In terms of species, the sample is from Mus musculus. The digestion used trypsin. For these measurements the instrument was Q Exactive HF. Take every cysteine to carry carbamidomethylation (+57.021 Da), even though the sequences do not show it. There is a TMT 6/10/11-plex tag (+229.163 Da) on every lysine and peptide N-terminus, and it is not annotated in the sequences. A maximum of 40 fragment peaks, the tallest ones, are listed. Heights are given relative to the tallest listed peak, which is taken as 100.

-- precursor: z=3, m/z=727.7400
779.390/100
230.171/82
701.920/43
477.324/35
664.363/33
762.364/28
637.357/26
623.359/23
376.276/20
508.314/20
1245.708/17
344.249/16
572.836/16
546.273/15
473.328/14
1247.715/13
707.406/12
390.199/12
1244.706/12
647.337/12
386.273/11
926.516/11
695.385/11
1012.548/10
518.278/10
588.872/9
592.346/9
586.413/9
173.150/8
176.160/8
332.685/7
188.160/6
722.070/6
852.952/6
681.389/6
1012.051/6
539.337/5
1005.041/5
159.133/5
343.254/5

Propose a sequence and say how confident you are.
- RYDDPEVQKDTK (prob. 0.90)

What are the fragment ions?
230.171 whole tag, 332.685 b(3)^2+, 376.276 y(1), 386.273 b(1), 390.199 b(4)^2+, 477.324 y(2), 539.337 y(5)^2+, 588.872 y(6)^2+, 592.346 y(3), 647.337 b(3)-NH3, 664.363 b(3), 701.920 y(8)^2+, 722.070 precursor-NH3^3+, 762.364 b(4)-NH3, 779.390 b(4), 852.952 b(10)^2+, 926.516 internal PEVQKD

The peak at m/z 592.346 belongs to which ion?
Identity of m/z 592.346: y(3) - the last 3 residues (DTK), charge 1+.